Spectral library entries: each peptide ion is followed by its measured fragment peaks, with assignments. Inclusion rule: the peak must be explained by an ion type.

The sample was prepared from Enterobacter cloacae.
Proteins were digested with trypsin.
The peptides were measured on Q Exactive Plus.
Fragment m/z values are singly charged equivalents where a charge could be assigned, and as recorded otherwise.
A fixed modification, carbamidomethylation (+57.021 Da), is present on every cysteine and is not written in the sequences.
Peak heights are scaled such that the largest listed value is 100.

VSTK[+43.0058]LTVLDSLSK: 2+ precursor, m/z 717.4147
mz: 159.113; h: 5.4; assignment: a2
mz: 187.108; h: 7.0; assignment: b2
mz: 234.145; h: 10.6; assignment: y2
mz: 270.145; h: 9.1; assignment: b3-H2O
mz: 273.156; h: 8.3; assignment: internal-TK[+43.0058]
mz: 360.190; h: 5.2; assignment: internal-STK[+43.0058]
mz: 434.262; h: 15.1; assignment: y4
mz: 549.289; h: 13.6; assignment: y5
mz: 662.375; h: 35.6; assignment: y6
mz: 761.443; h: 26.2; assignment: y7
mz: 862.491; h: 100.0; assignment: y8
mz: 975.577; h: 80.7; assignment: y9
mz: 1129.653; h: 9.0; assignment: y10-NH3
mz: 1146.681; h: 10.0; assignment: y10
mz: 1229.714; h: 4.9; assignment: y11-H2O
mz: 1317.733; h: 4.8; assignment: y12-NH3
Est. probability: 0.90

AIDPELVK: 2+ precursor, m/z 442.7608
mz: 70.066; h: 28.8; assignment: immonium P
mz: 72.082; h: 23.9; assignment: immonium V
mz: 84.045; h: 5.6; assignment: immonium E-H2O
mz: 84.082; h: 23.5; assignment: immonium K-NH3
mz: 86.097; h: 100.0; assignment: immonium L/I
mz: 102.055; h: 4.1; assignment: immonium E
mz: 129.103; h: 25.6; assignment: y1-H2O
mz: 130.087; h: 4.8; assignment: y1-NH3
mz: 147.113; h: 7.7; assignment: y1
mz: 157.134; h: 87.7; assignment: a2
mz: 185.129; h: 20.7; assignment: b2
mz: 227.103; h: 6.5; assignment: internal-PE
mz: 229.120; h: 4.2; assignment: internal-ID
mz: 300.156; h: 4.2; assignment: b3
mz: 340.188; h: 10.2; assignment: internal-PEL
mz: 342.130; h: 11.8; assignment: internal-DPE
mz: 359.265; h: 5.2; assignment: y3
mz: 439.258; h: 4.9; assignment: internal-PELV
mz: 455.215; h: 11.2; assignment: internal-IDPE
mz: 585.361; h: 49.3; assignment: y5
mz: 700.391; h: 25.7; assignment: y6
Est. probability: 0.90